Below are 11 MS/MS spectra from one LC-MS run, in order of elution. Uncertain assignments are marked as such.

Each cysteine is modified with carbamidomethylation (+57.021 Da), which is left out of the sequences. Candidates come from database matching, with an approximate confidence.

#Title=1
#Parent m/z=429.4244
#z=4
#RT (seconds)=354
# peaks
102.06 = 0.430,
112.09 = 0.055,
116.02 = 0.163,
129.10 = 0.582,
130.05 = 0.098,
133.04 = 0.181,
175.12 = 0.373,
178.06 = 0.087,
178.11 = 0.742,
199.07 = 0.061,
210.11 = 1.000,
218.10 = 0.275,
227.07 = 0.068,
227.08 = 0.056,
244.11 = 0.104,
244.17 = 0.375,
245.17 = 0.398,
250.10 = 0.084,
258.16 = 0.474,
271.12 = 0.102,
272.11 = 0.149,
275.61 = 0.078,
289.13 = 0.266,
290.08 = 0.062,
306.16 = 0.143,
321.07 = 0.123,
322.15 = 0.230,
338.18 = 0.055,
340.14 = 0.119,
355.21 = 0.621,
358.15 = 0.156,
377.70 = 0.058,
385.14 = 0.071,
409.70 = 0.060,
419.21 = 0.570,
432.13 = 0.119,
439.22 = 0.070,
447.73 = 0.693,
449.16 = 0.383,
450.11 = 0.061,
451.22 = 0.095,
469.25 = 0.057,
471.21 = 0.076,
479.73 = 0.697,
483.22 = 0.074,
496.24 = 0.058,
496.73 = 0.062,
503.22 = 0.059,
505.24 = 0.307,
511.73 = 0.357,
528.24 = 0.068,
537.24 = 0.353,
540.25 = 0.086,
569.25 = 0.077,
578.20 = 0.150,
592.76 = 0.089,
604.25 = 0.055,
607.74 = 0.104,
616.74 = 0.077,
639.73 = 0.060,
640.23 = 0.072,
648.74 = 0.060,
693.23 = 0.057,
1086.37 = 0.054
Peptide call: KCCEDGM[Oxidation]RENPM[Oxidation]R [confident, 99%]
Mass error: -0.4 ppm; Organism: Homo sapiens
Fragment annotation: y3²⁺ = 210.11, y3-CH4SO²⁺ = 178.11, y8-CH4SO²⁺ = 479.73, y3-CH4SO = 355.21, y3 = 419.21, y2-CH4SO = 258.16, Imm-E = 102.06, b3 = 449.16, y1 = 175.12, y8²⁺ = 511.73, b2 = 289.13, y2 = 322.15, Imm-C(cam) = 133.04, b4 = 578.20, b2-NH3 = 272.11, b3-NH3 = 432.13, b2-H2O = 271.12, y7-CH4SO²⁺ = 451.22, y7²⁺ = 483.22, b10-NH3²⁺ = 640.23, CCE internal = 450.11, y6²⁺ = 409.70, b10²⁺ = 648.74, b10-H2O²⁺ = 639.73, y8-NH3²⁺ = 503.22, y6-CH4SO²⁺ = 377.70, y4-CH4SO = 469.25, b5 = 693.23, Imm-R-NH3 = 112.09

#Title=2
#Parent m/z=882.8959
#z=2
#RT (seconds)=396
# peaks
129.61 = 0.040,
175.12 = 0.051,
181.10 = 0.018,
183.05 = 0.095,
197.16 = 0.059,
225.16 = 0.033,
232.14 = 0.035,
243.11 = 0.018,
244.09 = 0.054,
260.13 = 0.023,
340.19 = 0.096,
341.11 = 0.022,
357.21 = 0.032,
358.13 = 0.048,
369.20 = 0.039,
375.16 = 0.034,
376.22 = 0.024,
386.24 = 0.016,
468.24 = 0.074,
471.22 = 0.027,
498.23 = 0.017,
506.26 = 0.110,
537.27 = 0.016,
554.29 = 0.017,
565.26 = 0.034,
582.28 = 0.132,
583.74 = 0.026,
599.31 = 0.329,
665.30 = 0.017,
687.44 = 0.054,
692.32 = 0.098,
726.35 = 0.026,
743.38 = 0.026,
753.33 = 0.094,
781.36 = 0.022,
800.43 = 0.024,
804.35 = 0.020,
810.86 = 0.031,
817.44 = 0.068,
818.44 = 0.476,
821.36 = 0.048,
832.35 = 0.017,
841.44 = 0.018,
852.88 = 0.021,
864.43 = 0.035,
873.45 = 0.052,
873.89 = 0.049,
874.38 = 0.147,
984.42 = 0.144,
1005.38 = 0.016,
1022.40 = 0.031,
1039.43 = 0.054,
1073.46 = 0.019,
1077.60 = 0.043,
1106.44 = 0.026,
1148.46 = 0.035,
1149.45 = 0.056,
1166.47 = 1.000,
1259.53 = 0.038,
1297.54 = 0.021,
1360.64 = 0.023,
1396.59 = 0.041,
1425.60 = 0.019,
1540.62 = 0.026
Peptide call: unknown

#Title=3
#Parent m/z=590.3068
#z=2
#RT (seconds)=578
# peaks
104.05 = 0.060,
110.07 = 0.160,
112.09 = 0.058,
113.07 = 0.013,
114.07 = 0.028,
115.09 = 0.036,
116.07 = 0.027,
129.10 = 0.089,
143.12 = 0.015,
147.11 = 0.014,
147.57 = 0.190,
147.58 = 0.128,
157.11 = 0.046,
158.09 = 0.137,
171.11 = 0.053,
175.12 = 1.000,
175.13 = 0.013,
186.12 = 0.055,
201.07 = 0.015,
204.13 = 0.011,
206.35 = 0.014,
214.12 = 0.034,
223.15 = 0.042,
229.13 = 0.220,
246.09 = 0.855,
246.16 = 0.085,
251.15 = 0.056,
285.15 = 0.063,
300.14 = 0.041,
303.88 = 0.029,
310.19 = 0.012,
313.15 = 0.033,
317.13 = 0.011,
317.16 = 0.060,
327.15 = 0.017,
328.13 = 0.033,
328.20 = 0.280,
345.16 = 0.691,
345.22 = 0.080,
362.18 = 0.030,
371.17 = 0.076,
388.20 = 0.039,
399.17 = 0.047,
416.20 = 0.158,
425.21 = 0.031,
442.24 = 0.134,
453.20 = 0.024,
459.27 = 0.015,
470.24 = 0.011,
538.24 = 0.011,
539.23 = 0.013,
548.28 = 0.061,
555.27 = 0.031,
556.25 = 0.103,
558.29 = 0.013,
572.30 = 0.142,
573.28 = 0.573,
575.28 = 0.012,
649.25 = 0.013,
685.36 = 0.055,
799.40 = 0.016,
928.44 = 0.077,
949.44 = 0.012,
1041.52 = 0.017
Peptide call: no confident match

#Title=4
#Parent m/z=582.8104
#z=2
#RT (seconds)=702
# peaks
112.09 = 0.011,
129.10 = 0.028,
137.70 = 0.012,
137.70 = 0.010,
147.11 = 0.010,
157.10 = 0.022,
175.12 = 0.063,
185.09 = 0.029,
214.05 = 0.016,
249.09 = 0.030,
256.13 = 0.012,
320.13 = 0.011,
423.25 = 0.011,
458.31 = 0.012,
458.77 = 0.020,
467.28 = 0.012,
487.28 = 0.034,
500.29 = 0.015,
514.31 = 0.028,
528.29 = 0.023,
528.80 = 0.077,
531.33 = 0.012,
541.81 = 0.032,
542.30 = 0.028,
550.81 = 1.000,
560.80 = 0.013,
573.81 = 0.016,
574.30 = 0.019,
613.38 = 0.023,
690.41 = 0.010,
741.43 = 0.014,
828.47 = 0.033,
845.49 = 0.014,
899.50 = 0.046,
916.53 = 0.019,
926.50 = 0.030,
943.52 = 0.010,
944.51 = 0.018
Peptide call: TM[Oxidation]ASQVSIRR [fairly confident, 90%]
Mass error: -1.6 ppm; Organism: Homo sapiens
Fragment annotation: precursor-CH4SO²⁺ = 550.81, y1 = 175.12, y8-NH3 = 899.50, y7-NH3 = 828.47, b2 = 249.09, b9-CH4SO = 926.50, b2-CH4SO = 185.09, y4-NH3 = 514.31, y5-NH3 = 613.38, y8²⁺ = 458.77, y8 = 916.53, precursor-NH3²⁺ = 574.30, precursor-H2O²⁺ = 573.81, y6-NH3 = 741.43, y7 = 845.49, b3-CH4SO = 256.13, y4 = 531.33, Imm-R-NH3 = 112.09, y7²⁺ = 423.25, b3 = 320.13

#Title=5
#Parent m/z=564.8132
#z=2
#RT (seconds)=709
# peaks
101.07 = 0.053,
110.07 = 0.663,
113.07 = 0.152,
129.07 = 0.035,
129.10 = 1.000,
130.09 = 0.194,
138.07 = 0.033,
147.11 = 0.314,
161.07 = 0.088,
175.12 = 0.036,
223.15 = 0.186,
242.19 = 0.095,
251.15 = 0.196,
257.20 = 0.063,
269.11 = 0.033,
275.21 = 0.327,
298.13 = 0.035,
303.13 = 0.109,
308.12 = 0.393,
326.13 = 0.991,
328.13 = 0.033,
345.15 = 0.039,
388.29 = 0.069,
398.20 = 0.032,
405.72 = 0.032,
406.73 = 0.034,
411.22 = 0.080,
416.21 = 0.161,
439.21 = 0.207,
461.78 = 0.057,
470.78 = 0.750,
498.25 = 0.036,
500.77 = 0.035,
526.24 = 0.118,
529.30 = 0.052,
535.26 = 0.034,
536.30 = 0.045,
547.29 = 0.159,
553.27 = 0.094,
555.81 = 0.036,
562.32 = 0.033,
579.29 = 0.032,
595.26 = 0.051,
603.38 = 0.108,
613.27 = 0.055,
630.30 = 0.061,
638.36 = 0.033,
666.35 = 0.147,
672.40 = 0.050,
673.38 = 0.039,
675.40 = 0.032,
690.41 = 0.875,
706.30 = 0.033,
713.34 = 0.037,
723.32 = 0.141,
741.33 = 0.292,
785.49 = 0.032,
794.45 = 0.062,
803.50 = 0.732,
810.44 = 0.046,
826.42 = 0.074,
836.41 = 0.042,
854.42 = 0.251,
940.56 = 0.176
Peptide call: GMHISSQIKK [confident, 99%]
Mass error: -0.2 ppm; Organism: Homo sapiens
Fragment annotation: y1-H2O = 129.10, b3 = 326.13, y6 = 690.41, y8²⁺ = 470.78, y7 = 803.50, Imm-H = 110.07, b3-H2O = 308.12, y2 = 275.21, y1 = 147.11, b7 = 741.33, b8 = 854.42, b4 = 439.21, HI internal = 251.15, y1-NH3 = 130.09, HI-CO internal = 223.15, y8 = 940.56, ISSQ internal = 416.21, b7-H2O = 723.32, b5 = 526.24, SSQ internal = 303.13, y5 = 603.38, IK internal = 242.19, a2 = 161.07, a4 = 411.22, a8 = 826.42, y3 = 388.29, y2-H2O = 257.20, y8-H2O²⁺ = 461.78, b6 = 613.27, Imm-Q = 101.07, b6-H2O = 595.26, y6-H2O = 672.40, y9²⁺ = 536.30, b8-H2O = 836.41, y6-NH3 = 673.38, a7 = 713.34, a5 = 498.25, precursor-H2O²⁺ = 555.81, a3 = 298.13, MH internal = 269.11, y7-H2O = 785.49

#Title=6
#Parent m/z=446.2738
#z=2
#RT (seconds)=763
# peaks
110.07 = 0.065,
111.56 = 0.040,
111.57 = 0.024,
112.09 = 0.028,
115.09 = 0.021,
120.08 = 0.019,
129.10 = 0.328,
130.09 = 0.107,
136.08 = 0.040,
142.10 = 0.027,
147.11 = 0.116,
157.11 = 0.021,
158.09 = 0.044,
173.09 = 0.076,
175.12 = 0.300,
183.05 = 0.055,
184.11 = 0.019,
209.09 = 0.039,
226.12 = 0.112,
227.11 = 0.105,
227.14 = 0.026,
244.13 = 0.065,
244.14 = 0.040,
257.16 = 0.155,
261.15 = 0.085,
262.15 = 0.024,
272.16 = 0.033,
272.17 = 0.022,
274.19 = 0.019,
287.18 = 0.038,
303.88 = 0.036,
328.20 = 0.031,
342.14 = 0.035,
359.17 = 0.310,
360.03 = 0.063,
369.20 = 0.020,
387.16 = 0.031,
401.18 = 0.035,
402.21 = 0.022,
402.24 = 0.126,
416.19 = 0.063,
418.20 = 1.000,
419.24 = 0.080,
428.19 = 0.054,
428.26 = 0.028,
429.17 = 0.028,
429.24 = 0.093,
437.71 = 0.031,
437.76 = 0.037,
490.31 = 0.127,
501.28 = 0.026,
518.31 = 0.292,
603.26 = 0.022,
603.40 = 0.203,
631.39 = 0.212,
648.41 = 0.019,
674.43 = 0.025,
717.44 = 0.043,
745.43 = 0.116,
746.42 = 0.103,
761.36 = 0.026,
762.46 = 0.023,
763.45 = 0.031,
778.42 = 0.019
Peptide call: RVYVINK [tentative, 45%]
Fragment annotation: y1-H2O = 129.10, b4 = 518.31, b5 = 631.39, a5 = 603.40, a4 = 490.31, y1 = 147.11, b6 = 745.43, y1-NH3 = 130.09, y2 = 261.15, b3 = 419.24, y2-NH3 = 244.13, a6 = 717.44, Imm-Y = 136.08, precursor-NH3²⁺ = 437.76, Imm-R-NH3 = 112.09, b4-NH3 = 501.28, b3-NH3 = 402.21

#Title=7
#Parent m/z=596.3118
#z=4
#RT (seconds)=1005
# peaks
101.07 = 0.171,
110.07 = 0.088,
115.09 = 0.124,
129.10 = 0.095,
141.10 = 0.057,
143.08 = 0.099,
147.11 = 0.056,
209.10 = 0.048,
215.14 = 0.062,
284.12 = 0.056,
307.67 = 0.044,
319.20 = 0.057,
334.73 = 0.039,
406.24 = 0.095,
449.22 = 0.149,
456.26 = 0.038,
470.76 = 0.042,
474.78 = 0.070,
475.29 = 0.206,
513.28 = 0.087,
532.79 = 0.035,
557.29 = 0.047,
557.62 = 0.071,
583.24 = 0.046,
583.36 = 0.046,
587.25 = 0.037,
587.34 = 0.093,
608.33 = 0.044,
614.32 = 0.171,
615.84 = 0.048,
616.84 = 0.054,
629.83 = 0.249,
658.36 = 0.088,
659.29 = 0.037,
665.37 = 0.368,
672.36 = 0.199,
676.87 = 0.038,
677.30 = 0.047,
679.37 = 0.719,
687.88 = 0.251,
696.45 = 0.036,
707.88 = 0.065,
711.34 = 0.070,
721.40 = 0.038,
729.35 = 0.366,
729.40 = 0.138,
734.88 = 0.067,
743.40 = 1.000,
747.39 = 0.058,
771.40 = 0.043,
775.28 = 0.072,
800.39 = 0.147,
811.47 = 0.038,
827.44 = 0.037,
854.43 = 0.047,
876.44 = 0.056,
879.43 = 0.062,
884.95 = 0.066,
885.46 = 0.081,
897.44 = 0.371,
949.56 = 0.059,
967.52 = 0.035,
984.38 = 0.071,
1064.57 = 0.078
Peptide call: AAGSTRQPIRGYVQPADTGHTAK [confident, 99%]
Mass error: -0.8 ppm; Organism: Homo sapiens
Fragment annotation: b14²⁺ = 743.40, b13²⁺ = 679.37, y9 = 897.44, y7 = 729.35, b12²⁺ = 629.83, y6 = 614.32, Imm-Q = 101.07, y9²⁺ = 449.22, y8 = 800.39, a2 = 115.09, b2 = 143.08, y1-H2O = 129.10, Imm-H = 110.07, y5 = 513.28, b17²⁺ iso1 = 885.46, y7-H2O = 711.34, b14-NH3²⁺ = 734.88, b17²⁺ = 884.95, y9-H2O = 879.43, y21³⁺ = 747.39, y3 = 319.20, b17-NH3²⁺ = 876.44, PAD internal = 284.12, y1 = 147.11, y6²⁺ = 307.67, y4 = 456.26, b16²⁺ = 827.44

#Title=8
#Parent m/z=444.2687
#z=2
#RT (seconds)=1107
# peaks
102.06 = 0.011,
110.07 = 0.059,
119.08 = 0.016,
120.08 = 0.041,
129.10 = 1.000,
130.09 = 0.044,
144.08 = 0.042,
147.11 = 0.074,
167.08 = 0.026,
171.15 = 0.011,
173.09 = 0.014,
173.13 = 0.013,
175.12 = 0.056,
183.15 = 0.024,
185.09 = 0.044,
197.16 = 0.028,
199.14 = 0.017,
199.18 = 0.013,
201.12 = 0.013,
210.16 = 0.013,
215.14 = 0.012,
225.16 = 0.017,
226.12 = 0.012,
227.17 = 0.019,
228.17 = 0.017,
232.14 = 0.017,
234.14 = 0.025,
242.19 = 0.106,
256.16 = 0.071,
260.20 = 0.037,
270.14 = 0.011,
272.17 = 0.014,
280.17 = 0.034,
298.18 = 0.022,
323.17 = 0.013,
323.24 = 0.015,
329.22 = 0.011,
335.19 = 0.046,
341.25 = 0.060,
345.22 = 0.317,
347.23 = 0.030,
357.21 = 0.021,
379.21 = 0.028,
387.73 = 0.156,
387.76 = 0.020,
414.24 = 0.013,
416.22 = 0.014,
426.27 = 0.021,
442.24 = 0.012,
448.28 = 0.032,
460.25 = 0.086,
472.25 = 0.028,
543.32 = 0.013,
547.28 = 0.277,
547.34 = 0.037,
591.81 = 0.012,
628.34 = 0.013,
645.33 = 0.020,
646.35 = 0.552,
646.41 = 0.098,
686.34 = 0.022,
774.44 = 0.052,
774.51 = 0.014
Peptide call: KLAETLGR [doubtful, 30%]
Fragment annotation: y6 = 646.35, y3 = 345.22, b2 = 242.19, y1 = 175.12, b7²⁺ = 357.21, y2 = 232.14, b2-NH3 = 225.16, y6-H2O = 628.34, b5 = 543.32, Imm-E = 102.06

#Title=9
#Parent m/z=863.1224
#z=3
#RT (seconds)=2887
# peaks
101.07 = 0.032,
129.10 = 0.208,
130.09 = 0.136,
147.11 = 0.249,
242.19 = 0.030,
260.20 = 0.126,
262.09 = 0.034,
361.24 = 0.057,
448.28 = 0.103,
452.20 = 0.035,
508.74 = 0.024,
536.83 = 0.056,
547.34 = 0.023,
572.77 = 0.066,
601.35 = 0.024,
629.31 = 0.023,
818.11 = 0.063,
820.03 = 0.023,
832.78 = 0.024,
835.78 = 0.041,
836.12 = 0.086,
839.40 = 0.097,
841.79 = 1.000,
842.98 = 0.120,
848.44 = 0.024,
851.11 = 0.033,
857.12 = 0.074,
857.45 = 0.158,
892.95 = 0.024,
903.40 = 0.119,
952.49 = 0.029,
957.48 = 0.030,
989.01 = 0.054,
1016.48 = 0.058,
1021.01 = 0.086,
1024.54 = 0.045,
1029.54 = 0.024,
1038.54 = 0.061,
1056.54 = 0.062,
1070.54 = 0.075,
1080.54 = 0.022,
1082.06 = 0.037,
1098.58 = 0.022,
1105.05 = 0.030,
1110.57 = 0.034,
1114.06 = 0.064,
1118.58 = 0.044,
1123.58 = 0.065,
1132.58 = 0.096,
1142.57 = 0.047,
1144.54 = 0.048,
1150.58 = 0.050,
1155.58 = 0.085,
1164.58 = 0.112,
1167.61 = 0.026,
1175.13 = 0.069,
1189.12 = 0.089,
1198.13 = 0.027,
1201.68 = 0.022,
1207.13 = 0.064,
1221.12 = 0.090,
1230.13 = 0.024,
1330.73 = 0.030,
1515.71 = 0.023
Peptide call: NM[Oxidation]IREQDLQLEELRQQVSTLK [confident, 99%]
Mass error: +0.7 ppm; Organism: Homo sapiens
Fragment annotation: precursor-CH4SO³⁺ = 841.79, y1 = 147.11, y1-H2O = 129.10, precursor-NH3³⁺ = 857.45, y1-NH3 = 130.09, y2 = 260.20, y14²⁺ = 842.98, b7 = 903.40, b19²⁺ = 1164.58, y4 = 448.28, b7-CH4SO = 839.40, b20²⁺ = 1221.12, b16²⁺ = 1021.01, b19-H2O²⁺ = 1155.58, b17²⁺ = 1070.54, precursor-H2O³⁺ = 857.12, b9²⁺ = 572.77, b18²⁺ = 1114.06, b8 = 1016.48, y3 = 361.24, y9²⁺ = 536.83, b9 = 1144.54, b7²⁺ = 452.20, b2 = 262.09, Imm-Q = 101.07, y11 = 1330.73, y2-H2O = 242.19, b18-H2O²⁺ = 1105.05, b8-CH4SO = 952.49, y10²⁺ = 601.35, b8²⁺ = 508.74, b14²⁺ = 892.95, b12 = 1515.71, b10²⁺ = 629.31, y5 = 547.34, y18-NH3²⁺ = 1098.58, b9-CH4SO = 1080.54, y10 = 1201.68

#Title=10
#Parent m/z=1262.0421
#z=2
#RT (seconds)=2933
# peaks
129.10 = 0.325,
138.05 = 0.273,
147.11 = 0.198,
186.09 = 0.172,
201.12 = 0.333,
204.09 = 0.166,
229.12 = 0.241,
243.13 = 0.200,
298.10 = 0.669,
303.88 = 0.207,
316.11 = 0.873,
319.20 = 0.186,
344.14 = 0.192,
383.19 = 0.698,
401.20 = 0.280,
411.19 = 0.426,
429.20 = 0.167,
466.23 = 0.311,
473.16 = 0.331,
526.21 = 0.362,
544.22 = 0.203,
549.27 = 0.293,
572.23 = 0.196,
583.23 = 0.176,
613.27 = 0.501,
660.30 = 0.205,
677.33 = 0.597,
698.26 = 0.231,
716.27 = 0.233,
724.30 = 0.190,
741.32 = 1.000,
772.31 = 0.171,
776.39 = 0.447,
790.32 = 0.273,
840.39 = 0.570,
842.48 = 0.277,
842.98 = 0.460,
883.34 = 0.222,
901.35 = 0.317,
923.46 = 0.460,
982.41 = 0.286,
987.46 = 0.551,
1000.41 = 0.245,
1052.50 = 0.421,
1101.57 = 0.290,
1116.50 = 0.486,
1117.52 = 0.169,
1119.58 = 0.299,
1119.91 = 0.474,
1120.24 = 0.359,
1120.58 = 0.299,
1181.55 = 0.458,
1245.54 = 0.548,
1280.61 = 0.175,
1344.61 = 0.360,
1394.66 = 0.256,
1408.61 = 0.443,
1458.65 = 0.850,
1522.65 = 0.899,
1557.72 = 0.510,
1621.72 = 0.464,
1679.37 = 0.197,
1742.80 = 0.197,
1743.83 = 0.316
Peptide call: no peptide assigned

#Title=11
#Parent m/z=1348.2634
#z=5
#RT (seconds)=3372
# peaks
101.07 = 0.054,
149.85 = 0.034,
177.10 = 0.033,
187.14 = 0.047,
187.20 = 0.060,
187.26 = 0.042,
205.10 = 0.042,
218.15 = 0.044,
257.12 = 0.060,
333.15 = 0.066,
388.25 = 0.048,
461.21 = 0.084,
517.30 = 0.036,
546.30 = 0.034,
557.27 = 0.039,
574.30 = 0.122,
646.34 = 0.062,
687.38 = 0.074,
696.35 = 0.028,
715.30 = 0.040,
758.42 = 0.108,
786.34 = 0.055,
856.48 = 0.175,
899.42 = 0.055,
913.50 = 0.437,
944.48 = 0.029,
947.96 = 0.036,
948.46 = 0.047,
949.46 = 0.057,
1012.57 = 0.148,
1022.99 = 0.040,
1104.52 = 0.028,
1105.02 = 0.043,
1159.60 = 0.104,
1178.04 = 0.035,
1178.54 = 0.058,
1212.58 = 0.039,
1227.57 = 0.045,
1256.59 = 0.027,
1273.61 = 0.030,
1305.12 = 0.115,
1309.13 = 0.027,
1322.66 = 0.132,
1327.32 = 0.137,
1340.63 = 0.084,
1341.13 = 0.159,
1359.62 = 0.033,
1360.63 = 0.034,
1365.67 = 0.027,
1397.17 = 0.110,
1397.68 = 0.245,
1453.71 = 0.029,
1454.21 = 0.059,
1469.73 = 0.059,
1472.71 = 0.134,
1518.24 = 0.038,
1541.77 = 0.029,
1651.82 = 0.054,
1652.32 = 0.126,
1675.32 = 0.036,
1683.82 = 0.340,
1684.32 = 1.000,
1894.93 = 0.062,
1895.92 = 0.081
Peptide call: no peptide assigned

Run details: Taxonomy: Homo sapiens. Experimental condition: material: right atrium biopsy; clinical group: mitral valve regurgitation; fraction: 12. Digest: trypsin. Precursors were fragmented using HCD; instrument: Q Exactive.